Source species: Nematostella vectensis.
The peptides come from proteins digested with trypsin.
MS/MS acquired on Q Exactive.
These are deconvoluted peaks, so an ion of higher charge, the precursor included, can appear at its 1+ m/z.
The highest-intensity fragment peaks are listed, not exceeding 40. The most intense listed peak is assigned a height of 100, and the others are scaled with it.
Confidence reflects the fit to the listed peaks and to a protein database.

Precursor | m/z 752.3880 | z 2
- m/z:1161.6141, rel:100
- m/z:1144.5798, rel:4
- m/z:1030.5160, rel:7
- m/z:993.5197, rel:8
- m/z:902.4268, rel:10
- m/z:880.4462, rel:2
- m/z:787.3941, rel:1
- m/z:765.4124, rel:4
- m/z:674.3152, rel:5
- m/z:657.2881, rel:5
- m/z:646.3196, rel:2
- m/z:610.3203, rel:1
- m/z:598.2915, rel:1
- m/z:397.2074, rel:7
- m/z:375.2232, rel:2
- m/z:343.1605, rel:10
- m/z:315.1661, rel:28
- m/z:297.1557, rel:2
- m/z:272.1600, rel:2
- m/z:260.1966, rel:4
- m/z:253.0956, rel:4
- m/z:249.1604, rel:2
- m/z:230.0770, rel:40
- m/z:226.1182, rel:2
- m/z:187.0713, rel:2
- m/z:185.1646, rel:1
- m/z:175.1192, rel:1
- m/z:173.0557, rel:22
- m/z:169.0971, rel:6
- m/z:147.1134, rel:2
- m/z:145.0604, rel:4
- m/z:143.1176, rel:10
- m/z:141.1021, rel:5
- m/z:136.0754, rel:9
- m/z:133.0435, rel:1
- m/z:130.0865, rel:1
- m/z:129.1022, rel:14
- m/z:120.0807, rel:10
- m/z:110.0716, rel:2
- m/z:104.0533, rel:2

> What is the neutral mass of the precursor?
Take the m/z, subtract 1.00728, multiply what remains by 2, and you get 1502.761 Da.

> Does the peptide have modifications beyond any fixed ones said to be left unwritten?
Yes. On the peptide: carbamylation on the N-terminus.

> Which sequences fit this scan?
(carb)-EGIPALDNYLDKL
Confidence in the match: probable, 90%
Runners-up: none

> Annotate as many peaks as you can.
Y immonium 136.0754, internal PA-CO 141.1021, a1 145.0604, internal PA 169.0971, b1 173.0557, b2 230.0770, y2 260.1966, a3 315.1661, b3 343.1605, y3 375.2232, internal PALD 397.2074, internal PALDNY 674.3152, y6 765.4124, y7 880.4462, y8 993.5197, y10-NH3 1144.5798, y10 1161.6141